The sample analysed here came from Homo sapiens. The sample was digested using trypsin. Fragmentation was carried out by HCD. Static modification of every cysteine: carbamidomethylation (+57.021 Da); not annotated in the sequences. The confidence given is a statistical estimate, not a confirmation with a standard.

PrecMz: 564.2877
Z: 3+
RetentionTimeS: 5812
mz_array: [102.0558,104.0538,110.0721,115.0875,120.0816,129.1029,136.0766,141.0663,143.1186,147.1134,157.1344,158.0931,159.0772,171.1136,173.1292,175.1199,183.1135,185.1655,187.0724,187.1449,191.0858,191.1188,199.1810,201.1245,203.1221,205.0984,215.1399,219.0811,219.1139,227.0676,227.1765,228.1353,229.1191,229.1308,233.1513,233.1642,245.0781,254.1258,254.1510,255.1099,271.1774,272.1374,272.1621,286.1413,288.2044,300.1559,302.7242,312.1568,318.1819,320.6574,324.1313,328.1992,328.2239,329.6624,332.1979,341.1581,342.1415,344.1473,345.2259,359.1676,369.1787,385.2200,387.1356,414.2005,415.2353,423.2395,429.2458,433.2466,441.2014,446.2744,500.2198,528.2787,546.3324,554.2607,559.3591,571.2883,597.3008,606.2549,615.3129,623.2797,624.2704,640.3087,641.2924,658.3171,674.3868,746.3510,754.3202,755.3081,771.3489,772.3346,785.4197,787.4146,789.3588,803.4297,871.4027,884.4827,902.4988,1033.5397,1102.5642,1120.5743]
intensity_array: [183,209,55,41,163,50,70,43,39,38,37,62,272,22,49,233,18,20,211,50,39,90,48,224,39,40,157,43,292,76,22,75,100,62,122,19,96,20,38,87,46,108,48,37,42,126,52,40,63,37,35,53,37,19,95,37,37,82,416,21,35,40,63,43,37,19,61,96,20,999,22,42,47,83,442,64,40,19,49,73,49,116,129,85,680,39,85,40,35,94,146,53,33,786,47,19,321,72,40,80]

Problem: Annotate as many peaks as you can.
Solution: 175.12: y1, 288.20: y2, 345.23: y3, 446.27: y4, 559.36: y5, 674.39: y6, 803.43: y7, 902.50: y8, 1033.54: y9, 1120.57: y10, 187.07: b2, 300.16: b3, 414.20: b4, 571.29: b5, 658.32: b6, 329.66: b6 2+, 789.36: b7, 158.09: y1-NH3, 271.18: y2-NH3, 328.20: y3-NH3, 429.25: y4-NH3, 785.42: y7-H2O, 884.48: y8-H2O, 1102.56: y10-H2O, 554.26: b5-NH3, 640.31: b6-H2O, 641.29: b6-NH3, 320.66: b6-H2O 2+, 771.35: b7-H2O, 772.33: b7-NH3, 871.40: b8-NH3, 159.08: a2, 272.16: a3, 143.12: GL-CO internal, 171.11: GL internal, 187.14: IT-CO internal, 191.09: SM-CO internal, 201.12: VE-CO internal, 215.14: IT internal, 219.08: SM internal, 227.07: ED-H2O internal, 228.14: IN internal, 229.12: VE internal, 245.08: ED internal, 272.14: NR(cit) internal, 341.16: NR(cit)S-H2O internal, 344.15: VED internal, 359.17: NR(cit)S internal, 385.22: INR(cit) internal, 102.06: E immonium, 104.05: M immonium

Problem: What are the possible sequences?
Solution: DAINR(cit)SMVEDITGLR - 0.95

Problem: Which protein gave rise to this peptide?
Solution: Desmoplakin (DSP, P15924), residues 2787 to 2801.

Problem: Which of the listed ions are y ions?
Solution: y1, y2, y3, y4, y5, y6, y7, y8, y9 and y10.